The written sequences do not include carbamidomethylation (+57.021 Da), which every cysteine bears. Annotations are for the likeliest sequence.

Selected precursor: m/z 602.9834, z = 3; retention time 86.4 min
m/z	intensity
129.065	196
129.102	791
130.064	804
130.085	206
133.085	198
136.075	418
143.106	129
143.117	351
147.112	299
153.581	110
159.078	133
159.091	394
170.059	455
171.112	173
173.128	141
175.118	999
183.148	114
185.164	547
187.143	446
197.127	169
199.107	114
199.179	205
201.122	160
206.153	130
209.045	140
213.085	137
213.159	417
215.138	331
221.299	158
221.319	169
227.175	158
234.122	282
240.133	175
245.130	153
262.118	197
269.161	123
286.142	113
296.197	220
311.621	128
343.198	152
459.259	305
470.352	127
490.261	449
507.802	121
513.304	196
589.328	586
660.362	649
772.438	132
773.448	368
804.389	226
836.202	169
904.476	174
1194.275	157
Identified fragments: y(1) at 175.118, y(6) at 660.362, y(5) at 589.328, y(4) at 490.261, y(7) at 773.448, a(2) at 234.122, b(7) at 804.389, b(2) at 262.118
Leading candidate: NFEKDGLVMLAVSIDR
How sure: very high
Competing matches: none in contention
Theoretical neutral mass: 1805.9346 Da; Error: -3.4 ppm; Explained intensity: 26%; Bonds covered: 7 of 15; Source protein: Thiol-disulfide oxidoreductase ResA (resA, A0A0K2G859); Protein positions: 103-118; Protein's organism: Nitrospira moscoviensis; Residues whose order the peaks leave open: N1-F2, E3-L7, V8-M9, S13-D15

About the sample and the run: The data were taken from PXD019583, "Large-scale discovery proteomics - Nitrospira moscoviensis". The material is from Nitrospira moscoviensis. Conditions of this sample: run type: fraction series; strain: M-1; genome: NZ_CP011801.1; material: cells; medium: NOB mineral salts medium with nitrite; setting: membrane bioreactor, steady state; extract: soluble protein fraction, high pH reversed-phase fractionated; fraction: high pH fraction 6. Protein cleavage by trypsin. Acquired on Q Exactive.